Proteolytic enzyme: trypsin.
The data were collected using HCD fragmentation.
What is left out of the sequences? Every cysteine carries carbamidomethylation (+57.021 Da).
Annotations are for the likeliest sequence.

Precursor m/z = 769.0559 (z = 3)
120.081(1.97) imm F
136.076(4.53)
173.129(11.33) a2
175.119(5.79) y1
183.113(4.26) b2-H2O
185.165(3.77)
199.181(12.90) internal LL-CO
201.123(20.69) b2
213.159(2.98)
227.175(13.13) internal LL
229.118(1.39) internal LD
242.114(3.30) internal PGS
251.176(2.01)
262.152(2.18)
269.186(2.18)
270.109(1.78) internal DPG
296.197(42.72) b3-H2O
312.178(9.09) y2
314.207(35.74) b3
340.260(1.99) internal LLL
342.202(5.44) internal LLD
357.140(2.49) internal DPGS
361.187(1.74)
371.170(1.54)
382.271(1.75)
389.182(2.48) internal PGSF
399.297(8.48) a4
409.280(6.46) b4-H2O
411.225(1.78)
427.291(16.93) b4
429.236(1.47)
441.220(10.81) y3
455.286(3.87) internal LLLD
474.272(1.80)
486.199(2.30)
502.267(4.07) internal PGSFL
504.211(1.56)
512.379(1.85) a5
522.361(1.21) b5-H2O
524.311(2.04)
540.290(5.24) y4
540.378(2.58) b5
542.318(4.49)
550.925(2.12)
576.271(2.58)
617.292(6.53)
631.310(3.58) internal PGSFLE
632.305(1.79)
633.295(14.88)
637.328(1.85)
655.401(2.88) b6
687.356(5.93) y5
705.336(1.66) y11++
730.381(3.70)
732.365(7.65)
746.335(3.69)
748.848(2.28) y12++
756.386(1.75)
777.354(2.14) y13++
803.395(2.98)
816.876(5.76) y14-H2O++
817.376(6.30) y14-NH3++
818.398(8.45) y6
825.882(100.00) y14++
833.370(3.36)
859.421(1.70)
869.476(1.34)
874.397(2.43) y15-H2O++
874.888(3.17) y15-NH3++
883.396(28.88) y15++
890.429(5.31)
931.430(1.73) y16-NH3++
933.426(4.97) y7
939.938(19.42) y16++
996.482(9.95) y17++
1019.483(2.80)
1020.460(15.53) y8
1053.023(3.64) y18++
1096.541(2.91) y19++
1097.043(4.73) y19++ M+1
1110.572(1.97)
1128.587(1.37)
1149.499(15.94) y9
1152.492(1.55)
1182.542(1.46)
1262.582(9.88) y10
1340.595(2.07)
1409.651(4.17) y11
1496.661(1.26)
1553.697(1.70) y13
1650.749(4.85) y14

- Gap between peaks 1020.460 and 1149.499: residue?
  The difference is 129.039, which corresponds to glutamate (E), residue mass 129.043.

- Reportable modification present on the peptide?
  None to report.

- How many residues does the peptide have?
  Its length is 20 residues.

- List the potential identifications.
  ISLLLDPGSFLESDMFVEHR
Assignment confidence: very strong
Runners-up: -

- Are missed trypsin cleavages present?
  It has none.

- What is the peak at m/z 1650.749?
  m/z 1650.749 is labelled y14, which refers to the last 14 residues (PGSFLESDMFVEHR), charge 1+.

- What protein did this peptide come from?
  Propionyl-CoA carboxylase beta chain, mitochondrial (Pccb, P07633), residues 72 to 91.